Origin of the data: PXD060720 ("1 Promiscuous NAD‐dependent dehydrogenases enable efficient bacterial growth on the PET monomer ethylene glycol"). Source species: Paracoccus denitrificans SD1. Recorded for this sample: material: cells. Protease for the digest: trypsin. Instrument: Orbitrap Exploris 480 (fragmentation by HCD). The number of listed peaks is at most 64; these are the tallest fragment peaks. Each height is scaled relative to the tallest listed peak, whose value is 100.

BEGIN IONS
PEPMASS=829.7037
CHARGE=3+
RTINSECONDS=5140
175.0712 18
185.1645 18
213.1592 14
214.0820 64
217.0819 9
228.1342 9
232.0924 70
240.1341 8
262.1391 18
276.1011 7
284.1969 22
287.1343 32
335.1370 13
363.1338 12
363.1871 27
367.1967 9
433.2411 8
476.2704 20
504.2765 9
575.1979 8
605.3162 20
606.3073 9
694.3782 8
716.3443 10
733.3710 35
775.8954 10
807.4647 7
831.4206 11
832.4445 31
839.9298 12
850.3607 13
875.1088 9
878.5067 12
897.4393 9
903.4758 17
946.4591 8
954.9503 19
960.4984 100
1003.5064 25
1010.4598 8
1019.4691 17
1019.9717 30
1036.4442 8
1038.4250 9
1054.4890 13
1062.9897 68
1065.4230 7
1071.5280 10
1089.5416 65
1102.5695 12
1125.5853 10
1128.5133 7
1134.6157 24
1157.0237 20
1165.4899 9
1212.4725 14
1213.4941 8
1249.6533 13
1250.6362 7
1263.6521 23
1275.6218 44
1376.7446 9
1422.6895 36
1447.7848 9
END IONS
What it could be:
1) SSGMSEDDQKFWEGAVQELTDK: high, 99%
Modifications: none
Molecular formula: C105H159N27O41S
Calculated mass: 2486.0907 Da
Share of listed intensity explained: 70%
Backbone bonds with an ion: 19 of 21
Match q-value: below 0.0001
Protein's organism: Paracoccus denitrificans
Neutral mass: 2486.089 Da
Order taken from the database: D21-K22
Assigned peaks: y2 +DK = 262.1391; y3 +T = 363.1871; y4 +L = 476.2704; y5 +E = 605.3162; y6 +Q = 733.3710; y7 +V = 832.4445; y8 +A = 903.4758; y9 +G = 960.4984; y10 +E = 1089.5416; y11 +W = 1275.6218; y12 +F = 1422.6895; y13++ +K = 775.8954; y14++ +Q = 839.9298; y15++ +D = 897.4393; y16++ +D = 954.9503; y17++ +E = 1019.4691; y18++ +S = 1062.9897; y19++ +M = 1128.5133; y20++ +G = 1157.0237; b2 +SS = 175.0712; b3 +G = 232.0924; b4 +M = 363.1338; b10 = 1065.4230; b11 +F = 1212.4725; y6-NH3 = 716.3443; y10-H2O = 1071.5280; y14-NH3++ = 831.4206; y17-H2O++ = 1010.4598; b3-H2O = 214.0820; a4 = 335.1370; int SE = 217.0819; int VQ = 228.1342; int SGM = 276.1011; y17++ iso1 = 1019.9717
Further peaks fit a co-eluting peptide: VIAIEAGQAIIDVGYK/2 at m/z 830.47, with b2 = 213.1592; b3 = 284.1969; y3 = 367.1967; y6 = 694.3782; y7 = 807.4647; y11 = 1134.6157; y12 = 1263.6521; y13 = 1376.7446; y14 = 1447.7848